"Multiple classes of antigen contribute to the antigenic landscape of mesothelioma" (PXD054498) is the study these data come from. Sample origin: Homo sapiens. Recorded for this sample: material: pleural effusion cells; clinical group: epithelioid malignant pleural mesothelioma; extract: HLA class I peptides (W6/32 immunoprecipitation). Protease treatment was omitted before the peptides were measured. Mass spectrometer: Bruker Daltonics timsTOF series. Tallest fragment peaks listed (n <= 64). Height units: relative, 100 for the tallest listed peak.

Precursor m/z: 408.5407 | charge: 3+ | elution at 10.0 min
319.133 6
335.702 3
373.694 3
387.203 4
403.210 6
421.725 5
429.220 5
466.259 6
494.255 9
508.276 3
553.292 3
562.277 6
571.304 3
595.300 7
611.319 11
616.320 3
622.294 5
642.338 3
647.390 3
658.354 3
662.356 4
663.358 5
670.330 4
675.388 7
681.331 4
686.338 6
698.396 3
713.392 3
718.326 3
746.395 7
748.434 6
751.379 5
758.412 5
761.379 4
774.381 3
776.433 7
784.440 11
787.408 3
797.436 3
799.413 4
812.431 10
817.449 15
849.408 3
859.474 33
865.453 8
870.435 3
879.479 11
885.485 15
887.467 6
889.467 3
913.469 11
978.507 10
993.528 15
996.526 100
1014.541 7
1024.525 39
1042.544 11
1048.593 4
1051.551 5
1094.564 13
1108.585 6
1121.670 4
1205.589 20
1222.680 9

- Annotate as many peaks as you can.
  [(319.133, "y2+ +HY"), (595.300, "y4+ +YL"), (751.379, "y5+ +R"), (879.479, "y6+ +K"), (993.528, "y7+ +N"), (1094.564, "y8+ +T"), (1042.544, "b8+"), (611.319, "b5-H2O+"), (774.381, "b6-H2O+"), (887.467, "b7-H2O+"), (1024.525, "b8-H2O+"), (1014.541, "a8+")]

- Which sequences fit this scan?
  ETNKRYLHY
Confidence: almost certain, 99%

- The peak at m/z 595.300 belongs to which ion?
  m/z 595.300 is due to y4+, that is, the last 4 residues (YLHY), charge 1+.

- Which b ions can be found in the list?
  b8.

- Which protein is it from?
  Intraflagellar transport protein 80 homolog (IFT80, Q9P2H3), residues 730 to 738.